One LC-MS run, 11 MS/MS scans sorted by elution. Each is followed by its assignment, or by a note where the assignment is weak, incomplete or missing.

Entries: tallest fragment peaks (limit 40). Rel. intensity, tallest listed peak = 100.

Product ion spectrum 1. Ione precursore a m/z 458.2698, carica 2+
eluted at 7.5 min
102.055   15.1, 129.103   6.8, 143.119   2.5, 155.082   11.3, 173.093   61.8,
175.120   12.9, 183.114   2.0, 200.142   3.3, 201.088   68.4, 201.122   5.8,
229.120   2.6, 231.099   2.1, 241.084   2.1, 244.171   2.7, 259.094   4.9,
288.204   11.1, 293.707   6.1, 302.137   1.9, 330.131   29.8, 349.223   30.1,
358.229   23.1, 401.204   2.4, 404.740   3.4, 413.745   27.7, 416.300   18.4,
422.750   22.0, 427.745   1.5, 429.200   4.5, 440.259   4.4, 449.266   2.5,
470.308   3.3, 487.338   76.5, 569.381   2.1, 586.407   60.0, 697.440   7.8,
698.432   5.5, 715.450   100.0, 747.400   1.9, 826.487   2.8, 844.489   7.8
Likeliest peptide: AEEVAKLR [near certain]
Theoretical neutral mass: 914.5185 Da | Share of listed intensity explained: 94% | Bond coverage: 7 of 7
Marked peaks: 102.055 Imm-E, 173.093 a2, 175.120 y1, 200.142 int(AK), 201.088 b2, 201.122 int(EV-CO), 229.120 int(EV), 231.099 int(EE-CO), 241.084 int(EE-H2O), 244.171 y4 2+, 259.094 int(EE), 288.204 y2, 293.707 y5 2+, 302.137 a3, 330.131 b3, 349.223 y6-H2O 2+, 358.229 y6 2+, 401.204 a4, 413.745 y7-H2O 2+, 416.300 y3, 422.750 y7 2+, 429.200 b4, 449.266 precursor-H2O 2+, 470.308 y4-NH3, 487.338 y4, 569.381 y5-NH3, 586.407 y5, 697.440 y6-H2O, 715.450 y6, 826.487 y7-H2O, 844.489 y7

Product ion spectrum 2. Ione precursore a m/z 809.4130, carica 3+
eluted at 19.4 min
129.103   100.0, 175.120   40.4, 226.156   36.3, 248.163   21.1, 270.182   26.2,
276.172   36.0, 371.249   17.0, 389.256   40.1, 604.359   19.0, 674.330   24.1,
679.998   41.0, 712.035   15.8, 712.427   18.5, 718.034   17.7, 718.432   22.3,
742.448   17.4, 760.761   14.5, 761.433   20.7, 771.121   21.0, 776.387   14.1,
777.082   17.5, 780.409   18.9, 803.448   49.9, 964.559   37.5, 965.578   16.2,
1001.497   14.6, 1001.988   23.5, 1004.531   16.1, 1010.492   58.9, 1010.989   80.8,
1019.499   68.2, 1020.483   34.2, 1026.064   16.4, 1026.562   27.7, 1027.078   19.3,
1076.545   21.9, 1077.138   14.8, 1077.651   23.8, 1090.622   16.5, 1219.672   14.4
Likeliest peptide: FKLPAAVNHADDTLSRRDEDR [toss-up]
Marked peaks: 175.120 y1, 276.172 b2, 371.249 b3-H2O, 389.256 b3, 679.998 y18 3+, 1004.531 b18 2+, 1010.492 y18-H2O 2+, 1010.989 y18-NH3 2+, 1019.499 y18 2+

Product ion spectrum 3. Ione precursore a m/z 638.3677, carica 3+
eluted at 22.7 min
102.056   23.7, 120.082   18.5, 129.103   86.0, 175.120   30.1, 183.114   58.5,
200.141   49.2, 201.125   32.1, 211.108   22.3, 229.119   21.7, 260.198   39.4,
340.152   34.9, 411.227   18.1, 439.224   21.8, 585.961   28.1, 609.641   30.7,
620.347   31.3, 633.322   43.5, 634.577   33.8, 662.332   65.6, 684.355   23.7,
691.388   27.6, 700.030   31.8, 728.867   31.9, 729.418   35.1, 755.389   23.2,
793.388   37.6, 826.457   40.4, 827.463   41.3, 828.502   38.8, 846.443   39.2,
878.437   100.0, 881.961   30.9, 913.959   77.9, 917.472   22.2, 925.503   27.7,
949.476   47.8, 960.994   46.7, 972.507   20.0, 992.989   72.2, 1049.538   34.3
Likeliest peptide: MKIKDVIIENPEKDLK [very likely]
Theoretical neutral mass: 1912.0703 Da | Share of listed intensity explained: 18% | Bond coverage: 4 of 15
Marked peaks: 102.056 Imm-E, 129.103 y1-H2O, 260.198 y2, 729.418 y6, 827.463 b14 2+, 828.502 b7, 972.507 y8

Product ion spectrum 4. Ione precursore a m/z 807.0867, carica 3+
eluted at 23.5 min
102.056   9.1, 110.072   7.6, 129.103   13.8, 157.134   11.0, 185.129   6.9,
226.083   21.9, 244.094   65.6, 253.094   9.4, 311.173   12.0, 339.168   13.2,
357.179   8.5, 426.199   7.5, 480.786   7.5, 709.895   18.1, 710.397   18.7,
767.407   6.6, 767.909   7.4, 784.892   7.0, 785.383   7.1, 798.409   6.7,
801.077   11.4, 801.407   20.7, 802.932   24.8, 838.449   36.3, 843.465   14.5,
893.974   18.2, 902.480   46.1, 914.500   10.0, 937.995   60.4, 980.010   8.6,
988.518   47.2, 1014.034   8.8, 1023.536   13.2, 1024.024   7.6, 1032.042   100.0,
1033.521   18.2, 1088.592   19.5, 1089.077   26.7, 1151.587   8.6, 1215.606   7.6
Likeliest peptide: ENISTAQAADVMLDRKIETTGR [very likely]
Theoretical neutral mass: 2418.2173 Da | Share of listed intensity explained: 76% | Bond coverage: 10 of 21
Marked peaks: 102.056 a1, 226.083 b2-H2O, 244.094 b2, 339.168 b3-H2O, 357.179 b3, 426.199 b4-H2O, 480.786 y8 2+, 709.895 y12 2+, 710.397 y12 2+ M+1, 767.407 y13 2+, 767.909 y13 2+ M+1, 801.077 precursor-H2O 3+, 801.407 precursor-NH3 3+, 802.932 y14 2+, 838.449 y15 2+, 893.974 y16-NH3 2+, 902.480 y16 2+, 937.995 y17 2+, 980.010 y18-NH3 2+, 988.518 y18 2+, 1023.536 y19-NH3 2+, 1032.042 y19 2+, 1088.592 y20 2+

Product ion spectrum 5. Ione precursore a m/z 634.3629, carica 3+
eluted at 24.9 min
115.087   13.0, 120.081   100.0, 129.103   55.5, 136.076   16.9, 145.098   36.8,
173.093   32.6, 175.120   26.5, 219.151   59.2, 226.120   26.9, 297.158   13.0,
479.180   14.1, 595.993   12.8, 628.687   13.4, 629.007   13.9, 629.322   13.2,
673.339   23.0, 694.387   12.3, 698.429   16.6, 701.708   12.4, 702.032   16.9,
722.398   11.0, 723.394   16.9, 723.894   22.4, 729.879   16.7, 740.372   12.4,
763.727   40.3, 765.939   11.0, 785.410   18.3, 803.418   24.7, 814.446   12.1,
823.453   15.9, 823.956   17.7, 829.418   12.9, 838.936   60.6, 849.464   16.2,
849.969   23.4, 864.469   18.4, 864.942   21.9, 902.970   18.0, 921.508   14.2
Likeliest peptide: VRDIVVERESLFPSVR [very likely]
Theoretical neutral mass: 1900.0530 Da | Share of listed intensity explained: 22% | Bond coverage: 5 of 15
Marked peaks: 120.081 Imm-F, 175.120 y1, 628.687 precursor-NH3 3+, 722.398 b12 2+, 765.939 y13 2+, 814.446 b14 2+, 823.453 y14 2+, 823.956 y14 2+ M+1

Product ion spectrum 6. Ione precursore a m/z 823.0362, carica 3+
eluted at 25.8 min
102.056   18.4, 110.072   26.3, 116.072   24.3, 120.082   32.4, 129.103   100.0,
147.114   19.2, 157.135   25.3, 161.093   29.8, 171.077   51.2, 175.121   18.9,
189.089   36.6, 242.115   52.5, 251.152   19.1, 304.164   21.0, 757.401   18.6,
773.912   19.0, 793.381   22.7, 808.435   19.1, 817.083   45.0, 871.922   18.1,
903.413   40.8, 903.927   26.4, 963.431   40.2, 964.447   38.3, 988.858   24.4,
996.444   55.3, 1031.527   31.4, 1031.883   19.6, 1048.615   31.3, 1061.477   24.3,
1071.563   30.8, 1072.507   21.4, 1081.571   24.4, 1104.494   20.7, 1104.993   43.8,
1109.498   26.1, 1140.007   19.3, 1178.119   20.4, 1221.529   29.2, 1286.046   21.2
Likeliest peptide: STASEGEGYFSM[+15.9949]IKGMDDVNQGK [very likely]
Theoretical neutral mass: 2466.0679 Da | Share of listed intensity explained: 48% | Bond coverage: 7 of 22
Marked peaks: 102.056 Imm-E, 120.082 Imm-F, 129.103 y1-H2O, 147.114 y1, 161.093 a2, 171.077 b2-H2O, 189.089 b2, 242.115 b3-H2O, 793.381 y14 2+, 903.413 y16 2+, 963.431 y9, 996.444 y18 2+, 1104.494 y20 2+, 1104.993 y20 2+ M+1, 1140.007 y21 2+

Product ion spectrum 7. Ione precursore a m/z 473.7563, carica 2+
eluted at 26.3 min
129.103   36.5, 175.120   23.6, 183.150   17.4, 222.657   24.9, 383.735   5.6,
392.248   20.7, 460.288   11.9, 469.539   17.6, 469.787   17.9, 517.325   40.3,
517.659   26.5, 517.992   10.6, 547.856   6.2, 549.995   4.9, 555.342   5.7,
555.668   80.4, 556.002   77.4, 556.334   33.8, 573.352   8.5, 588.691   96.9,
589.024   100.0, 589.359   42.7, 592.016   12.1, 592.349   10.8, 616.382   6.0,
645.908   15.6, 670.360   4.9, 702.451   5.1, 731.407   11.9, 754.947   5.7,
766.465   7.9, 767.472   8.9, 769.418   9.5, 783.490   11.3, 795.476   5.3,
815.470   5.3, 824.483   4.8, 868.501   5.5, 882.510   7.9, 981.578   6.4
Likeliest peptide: MDAVELLR [very likely]
Theoretical neutral mass: 945.4954 Da | Share of listed intensity explained: 3% | Bond coverage: 2 of 7
Marked peaks: 175.120 y1, 815.470 y7

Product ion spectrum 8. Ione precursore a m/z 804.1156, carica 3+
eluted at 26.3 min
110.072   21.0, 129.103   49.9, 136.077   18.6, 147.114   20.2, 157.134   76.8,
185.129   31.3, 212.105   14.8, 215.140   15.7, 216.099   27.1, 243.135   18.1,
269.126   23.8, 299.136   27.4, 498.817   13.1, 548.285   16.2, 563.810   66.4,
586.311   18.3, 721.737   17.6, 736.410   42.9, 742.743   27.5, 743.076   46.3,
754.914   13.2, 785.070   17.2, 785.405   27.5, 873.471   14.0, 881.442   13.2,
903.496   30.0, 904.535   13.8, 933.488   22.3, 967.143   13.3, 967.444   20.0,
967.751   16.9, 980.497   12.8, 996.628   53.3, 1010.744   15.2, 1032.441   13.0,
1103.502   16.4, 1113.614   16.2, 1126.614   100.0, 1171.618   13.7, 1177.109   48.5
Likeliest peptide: ELLKQAGYPNGLPGVHPMVYVK [very likely]
Theoretical neutral mass: 2409.2879 Da | Share of listed intensity explained: 42% | Bond coverage: 7 of 21
Marked peaks: 110.072 Imm-H, 129.103 y1-H2O, 136.077 Imm-Y, 147.114 y1, 215.140 a2, 243.135 b2, 269.126 int(PNG), 563.810 y10 2+, 586.311 b11 2+, 736.410 y6, 873.471 y7, 903.496 b8, 1126.614 y10, 1171.618 b11

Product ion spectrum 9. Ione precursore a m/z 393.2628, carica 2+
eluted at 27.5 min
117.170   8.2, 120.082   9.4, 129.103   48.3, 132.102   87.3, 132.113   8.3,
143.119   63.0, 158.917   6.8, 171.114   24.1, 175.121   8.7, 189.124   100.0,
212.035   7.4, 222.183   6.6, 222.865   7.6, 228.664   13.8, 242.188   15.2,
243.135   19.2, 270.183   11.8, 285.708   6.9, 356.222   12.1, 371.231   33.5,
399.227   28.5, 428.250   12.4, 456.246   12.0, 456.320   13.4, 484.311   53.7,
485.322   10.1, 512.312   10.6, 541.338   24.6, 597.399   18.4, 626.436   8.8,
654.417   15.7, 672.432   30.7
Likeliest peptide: LKEILGL [near certain]
Theoretical neutral mass: 784.5058 Da | Share of listed intensity explained: 57% | Bond coverage: 6 of 6
Marked peaks: 132.102 y1, 171.114 y2-H2O, 189.124 y2, 242.188 b2, 243.135 int(EI), 356.222 int(EIL), 371.231 b3, 456.320 a4, 484.311 b4, 597.399 b5, 654.417 b6, 672.432 y6

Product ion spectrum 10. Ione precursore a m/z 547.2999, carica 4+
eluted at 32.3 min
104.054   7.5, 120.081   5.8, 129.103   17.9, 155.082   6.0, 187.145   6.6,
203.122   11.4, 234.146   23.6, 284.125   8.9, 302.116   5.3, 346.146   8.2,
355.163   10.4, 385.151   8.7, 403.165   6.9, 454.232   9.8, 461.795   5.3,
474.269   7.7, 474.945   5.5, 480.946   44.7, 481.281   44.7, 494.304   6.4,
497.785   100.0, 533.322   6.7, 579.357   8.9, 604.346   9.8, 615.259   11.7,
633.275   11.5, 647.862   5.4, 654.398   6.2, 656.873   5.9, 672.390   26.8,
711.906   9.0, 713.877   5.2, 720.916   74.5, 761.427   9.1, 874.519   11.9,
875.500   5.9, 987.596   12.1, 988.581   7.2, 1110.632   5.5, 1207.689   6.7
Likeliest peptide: MVDWTIPGEAVILGRAKDSK [very likely]
Theoretical neutral mass: 2185.1565 Da | Share of listed intensity explained: 67% | Bond coverage: 9 of 19
Marked peaks: 104.054 Imm-M, 129.103 y1-H2O, 155.082 int(PG), 203.122 a2, 234.146 y2, 284.125 int(PGE), 302.116 int(DW), 346.146 b3, 355.163 int(PGEA), 385.151 int(DWT-H2O), 403.165 int(DWT), 454.232 int(PGEAV), 480.946 y14 3+, 481.281 y14 3+ M+1, 494.304 y9 2+, 579.357 y11 2+, 615.259 b5-H2O, 633.275 b5, 672.390 y13 2+, 711.906 y14-H2O 2+, 720.916 y14 2+, 761.427 y7, 874.519 y8, 987.596 y9

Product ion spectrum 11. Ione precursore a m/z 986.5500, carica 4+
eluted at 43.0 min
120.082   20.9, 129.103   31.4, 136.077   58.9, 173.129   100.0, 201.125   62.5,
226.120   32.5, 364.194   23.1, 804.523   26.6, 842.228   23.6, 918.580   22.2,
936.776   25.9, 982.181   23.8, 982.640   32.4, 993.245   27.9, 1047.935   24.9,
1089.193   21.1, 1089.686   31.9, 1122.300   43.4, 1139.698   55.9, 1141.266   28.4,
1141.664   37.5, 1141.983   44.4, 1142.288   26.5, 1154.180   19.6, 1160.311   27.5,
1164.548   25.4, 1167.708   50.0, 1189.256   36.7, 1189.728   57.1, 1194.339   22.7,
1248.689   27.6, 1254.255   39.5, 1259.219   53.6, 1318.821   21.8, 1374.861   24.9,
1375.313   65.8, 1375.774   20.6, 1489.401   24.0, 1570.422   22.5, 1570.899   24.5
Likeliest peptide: TVYTGGPQYDINQEVTTLQQVIAKKPAGILVTAINAK [toss-up]
Marked peaks: 129.103 y1-H2O, 136.077 Imm-Y, 173.129 a2, 201.125 b2, 226.120 int(PAG), 804.523 y16 2+, 982.181 b27 3+, 1089.193 y21 2+, 1089.686 y21 2+ M+1, 1122.300 y31 3+, 1139.698 y22 2+, 1160.311 y33 3+, 1167.708 y12

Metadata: Sampled organism(s): Acididesulfobacillus acetoxydans. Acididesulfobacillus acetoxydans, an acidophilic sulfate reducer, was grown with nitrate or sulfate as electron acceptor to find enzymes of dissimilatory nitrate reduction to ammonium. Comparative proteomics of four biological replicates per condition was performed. The protease used was trypsin. Instrument used: Orbitrap Exploris 480. Fragmentation used: HCD.